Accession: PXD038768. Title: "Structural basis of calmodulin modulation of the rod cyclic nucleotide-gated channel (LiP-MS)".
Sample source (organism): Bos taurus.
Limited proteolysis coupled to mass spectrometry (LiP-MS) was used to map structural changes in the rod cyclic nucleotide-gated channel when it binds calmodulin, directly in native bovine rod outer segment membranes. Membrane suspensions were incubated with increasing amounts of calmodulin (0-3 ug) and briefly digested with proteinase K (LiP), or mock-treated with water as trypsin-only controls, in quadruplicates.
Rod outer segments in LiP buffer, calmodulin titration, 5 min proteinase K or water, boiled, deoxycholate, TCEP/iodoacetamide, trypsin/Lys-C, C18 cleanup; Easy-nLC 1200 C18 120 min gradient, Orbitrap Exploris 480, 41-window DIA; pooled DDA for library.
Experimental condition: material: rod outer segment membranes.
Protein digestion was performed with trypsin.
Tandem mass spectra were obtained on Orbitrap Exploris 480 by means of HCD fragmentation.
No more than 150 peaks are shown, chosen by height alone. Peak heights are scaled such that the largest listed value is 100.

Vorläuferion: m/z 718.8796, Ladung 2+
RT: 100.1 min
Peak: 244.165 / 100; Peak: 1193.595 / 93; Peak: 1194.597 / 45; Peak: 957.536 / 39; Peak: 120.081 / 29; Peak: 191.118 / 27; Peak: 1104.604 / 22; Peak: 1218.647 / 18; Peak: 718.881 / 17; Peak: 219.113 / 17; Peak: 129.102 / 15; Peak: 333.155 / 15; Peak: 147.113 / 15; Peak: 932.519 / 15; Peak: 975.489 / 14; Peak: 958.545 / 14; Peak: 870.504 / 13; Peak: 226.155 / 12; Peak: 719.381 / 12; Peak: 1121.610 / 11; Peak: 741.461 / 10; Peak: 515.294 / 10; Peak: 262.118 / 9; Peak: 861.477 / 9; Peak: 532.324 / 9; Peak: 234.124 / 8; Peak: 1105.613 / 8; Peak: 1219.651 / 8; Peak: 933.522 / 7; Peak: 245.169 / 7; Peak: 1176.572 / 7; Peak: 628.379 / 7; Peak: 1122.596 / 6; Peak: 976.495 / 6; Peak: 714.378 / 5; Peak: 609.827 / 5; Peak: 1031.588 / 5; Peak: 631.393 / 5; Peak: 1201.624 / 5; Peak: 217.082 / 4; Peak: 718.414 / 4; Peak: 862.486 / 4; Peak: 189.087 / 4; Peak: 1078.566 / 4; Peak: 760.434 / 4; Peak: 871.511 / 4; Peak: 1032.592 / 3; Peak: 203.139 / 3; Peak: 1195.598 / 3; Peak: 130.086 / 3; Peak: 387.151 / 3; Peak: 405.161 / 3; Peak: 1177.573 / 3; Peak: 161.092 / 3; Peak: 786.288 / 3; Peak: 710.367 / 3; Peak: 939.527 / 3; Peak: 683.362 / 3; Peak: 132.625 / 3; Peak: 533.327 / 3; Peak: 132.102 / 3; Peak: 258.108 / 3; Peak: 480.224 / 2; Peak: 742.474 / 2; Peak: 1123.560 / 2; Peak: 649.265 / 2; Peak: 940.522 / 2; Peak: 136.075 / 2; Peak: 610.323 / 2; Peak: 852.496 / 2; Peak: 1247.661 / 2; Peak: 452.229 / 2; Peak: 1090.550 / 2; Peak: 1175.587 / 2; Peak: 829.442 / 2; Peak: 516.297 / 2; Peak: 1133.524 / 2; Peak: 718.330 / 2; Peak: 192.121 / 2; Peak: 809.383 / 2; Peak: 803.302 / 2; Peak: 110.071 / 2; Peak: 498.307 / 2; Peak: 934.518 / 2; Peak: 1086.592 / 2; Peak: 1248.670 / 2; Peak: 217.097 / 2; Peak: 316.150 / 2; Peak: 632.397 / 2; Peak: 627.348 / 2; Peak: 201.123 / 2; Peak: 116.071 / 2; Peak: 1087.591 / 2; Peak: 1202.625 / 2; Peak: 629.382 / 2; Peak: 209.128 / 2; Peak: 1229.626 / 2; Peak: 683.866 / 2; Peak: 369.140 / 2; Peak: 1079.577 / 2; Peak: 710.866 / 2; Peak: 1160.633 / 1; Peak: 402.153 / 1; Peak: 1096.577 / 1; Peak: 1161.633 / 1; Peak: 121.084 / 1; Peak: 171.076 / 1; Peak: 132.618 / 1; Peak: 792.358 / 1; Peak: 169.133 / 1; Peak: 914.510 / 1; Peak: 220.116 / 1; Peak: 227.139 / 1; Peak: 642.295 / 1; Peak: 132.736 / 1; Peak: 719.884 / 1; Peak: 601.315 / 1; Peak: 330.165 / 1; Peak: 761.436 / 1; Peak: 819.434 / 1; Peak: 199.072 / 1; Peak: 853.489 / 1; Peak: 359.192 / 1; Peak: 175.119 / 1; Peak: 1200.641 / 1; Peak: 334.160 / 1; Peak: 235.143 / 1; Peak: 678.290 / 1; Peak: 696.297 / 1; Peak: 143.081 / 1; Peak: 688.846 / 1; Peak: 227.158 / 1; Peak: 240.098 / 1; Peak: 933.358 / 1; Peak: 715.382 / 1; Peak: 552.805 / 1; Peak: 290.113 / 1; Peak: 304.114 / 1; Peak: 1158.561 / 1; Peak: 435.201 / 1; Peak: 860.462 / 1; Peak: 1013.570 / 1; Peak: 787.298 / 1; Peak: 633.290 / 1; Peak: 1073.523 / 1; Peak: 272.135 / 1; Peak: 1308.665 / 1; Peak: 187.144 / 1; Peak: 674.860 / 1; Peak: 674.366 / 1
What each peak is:
  147.113 y1 +K
  244.165 y2 +P
  359.192 y3 +D
  515.294 y4 +R
  628.379 y5 +I
  741.461 y6 +L
  870.504 y7 +E
  957.536 y8 +S
  1104.604 y9 +F
  552.805 y9^2
  1218.647 y10 +N
  609.827 y10^2
  683.362 y11^2 +F
  219.113 b2 +AF
  333.155 b3 +N
  480.224 b4 +F
  696.297 b6 +SE
  809.383 b7 +L
  1078.566 b9 +IR
  1193.595 b10 +D
  129.102 y1-18
  130.086 y1-17
  226.155 y2-18
  227.139 y2-17
  852.496 y7-18
  939.527 y8-18
  1086.592 y9-18
  1200.641 y10-18
  1201.624 y10-17
  601.315 y10-17^2
  678.290 b6-18
  792.358 b7-17
  1175.587 b10-18
  1176.572 b10-17
  191.118 a2
  452.229 a4
  710.367 precursor-17^2
  718.881 precursor^2
  189.087 SE-28 internal
  199.072 SE-18 internal
  217.082 SE internal
  234.124 FN-28 internal
  262.118 FN internal
  272.135 RD internal
  330.165 SEL internal
  498.307 LIRD internal
  120.081 F immonium
  121.084 F immonium isotope
  192.121 a2 isotope
  220.116 b2 isotope
  227.158 y2-18 isotope
  245.169 y2 isotope
  334.160 b3 isotope
  516.297 y4 isotope
  629.382 y5 isotope
  683.866 y11^2 isotope
  710.866 precursor-17^2 isotope
  719.381 precursor^2 isotope
  719.884 precursor^2 2nd isotope
  871.511 y7 isotope
  940.522 y8-18 isotope
  958.545 y8 isotope
  1079.577 b9 isotope
  1087.591 y9-18 isotope
  1105.613 y9 isotope
  1177.573 b10-17 isotope
  1194.597 b10 isotope
  1195.598 b10 2nd isotope
  1202.625 y10-17 isotope
  1219.651 y10 isotope
Sequence: AFNFSELIRDPK (firm)
Modified residues: none
Formula: C66H101N17O19
Intensity explained: 76%
Cleavages seen: 11 of 11
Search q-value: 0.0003
Protein match: Regulator of G-protein signaling 9 (RGS9, O46469)
Position in protein: 297-308
Taxon: Bos taurus
Neutral mass: 1435.745 Da
Cleavage: one end was not made by the enzyme
Residues whose order the peaks leave open: none